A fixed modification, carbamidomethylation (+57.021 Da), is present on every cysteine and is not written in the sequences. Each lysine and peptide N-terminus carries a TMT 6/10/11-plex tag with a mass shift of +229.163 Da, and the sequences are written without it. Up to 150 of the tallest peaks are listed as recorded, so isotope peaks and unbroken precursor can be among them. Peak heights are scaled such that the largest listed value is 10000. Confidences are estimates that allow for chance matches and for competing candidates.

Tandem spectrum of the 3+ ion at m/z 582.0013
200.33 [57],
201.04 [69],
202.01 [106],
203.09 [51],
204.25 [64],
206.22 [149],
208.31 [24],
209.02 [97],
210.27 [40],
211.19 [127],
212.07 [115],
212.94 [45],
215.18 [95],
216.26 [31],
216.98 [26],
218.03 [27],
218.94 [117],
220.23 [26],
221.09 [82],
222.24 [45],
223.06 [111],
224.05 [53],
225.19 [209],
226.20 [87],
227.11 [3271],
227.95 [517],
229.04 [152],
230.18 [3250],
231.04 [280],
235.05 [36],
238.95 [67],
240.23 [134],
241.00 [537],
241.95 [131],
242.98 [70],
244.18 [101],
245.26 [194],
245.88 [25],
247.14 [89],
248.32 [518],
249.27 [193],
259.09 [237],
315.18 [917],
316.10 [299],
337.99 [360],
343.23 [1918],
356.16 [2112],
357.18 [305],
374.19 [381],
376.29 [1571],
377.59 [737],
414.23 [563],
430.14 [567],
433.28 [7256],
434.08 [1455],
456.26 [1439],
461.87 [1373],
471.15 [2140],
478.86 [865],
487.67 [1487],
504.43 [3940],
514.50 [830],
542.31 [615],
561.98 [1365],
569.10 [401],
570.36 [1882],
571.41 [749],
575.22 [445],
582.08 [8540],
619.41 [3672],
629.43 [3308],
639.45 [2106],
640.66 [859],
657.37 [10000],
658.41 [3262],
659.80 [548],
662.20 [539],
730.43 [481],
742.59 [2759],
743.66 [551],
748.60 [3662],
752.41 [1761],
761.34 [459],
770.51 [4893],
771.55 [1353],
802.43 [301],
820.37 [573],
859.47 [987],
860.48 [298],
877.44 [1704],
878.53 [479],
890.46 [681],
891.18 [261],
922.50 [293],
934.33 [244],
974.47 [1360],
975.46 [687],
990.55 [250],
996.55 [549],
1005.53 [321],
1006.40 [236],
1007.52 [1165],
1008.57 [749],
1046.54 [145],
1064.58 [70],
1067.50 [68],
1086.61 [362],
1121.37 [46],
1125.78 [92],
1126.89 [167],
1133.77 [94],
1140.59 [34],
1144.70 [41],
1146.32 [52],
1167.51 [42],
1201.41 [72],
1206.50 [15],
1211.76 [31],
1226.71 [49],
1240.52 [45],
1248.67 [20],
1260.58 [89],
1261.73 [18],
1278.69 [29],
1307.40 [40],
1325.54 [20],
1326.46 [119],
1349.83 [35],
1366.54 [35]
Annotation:
376.29 y1
433.28 y2
877.44 y6
974.47 y7
487.67 y7 2+
343.23 b1
456.26 b2
570.36 b3
657.37 b4
770.51 b5
761.34 y5-NH3
478.86 y7-H2O 2+
639.45 b4-H2O
752.41 b5-H2O
315.18 a1
542.31 a3
629.43 a4
571.41 b3 isotope
658.41 b4 isotope
771.55 b5 isotope
878.53 y6 isotope
975.46 y7 isotope
Sequence: LLNSLPVDDDGK [99%]
Formula: C71[13C]8H132N16[15N]2O25 | Intensity explained: 46% | Backbone bonds with an ion: 8 of 11 | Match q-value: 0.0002 | Protein match: EF-hand calcium binding domain 3 (Efcab3, A0A1D5RLM8) | Residues: 4117-4128 | Species: Mus musculus | Observed mass: 1742.982 Da

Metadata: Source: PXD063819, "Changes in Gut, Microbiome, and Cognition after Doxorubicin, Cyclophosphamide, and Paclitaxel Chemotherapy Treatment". Sample source (organism): Mus musculus. Mice were treated with chemotherapy (doxorubicin, cyclophosphamide and paclitaxel) to relate intestinal inflammation, gut microbiome changes and cognitive changes. Proteins were quantified in one TMT multiplex combining treated and control samples, split into basic-pH super-fractions. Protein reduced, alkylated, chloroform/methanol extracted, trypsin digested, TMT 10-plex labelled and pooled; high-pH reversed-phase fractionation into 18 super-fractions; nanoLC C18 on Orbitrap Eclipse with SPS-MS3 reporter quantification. Protease: trypsin. Spectrometer: Orbitrap Eclipse. The fragment scans are low resolution (about ±0.5 m/z).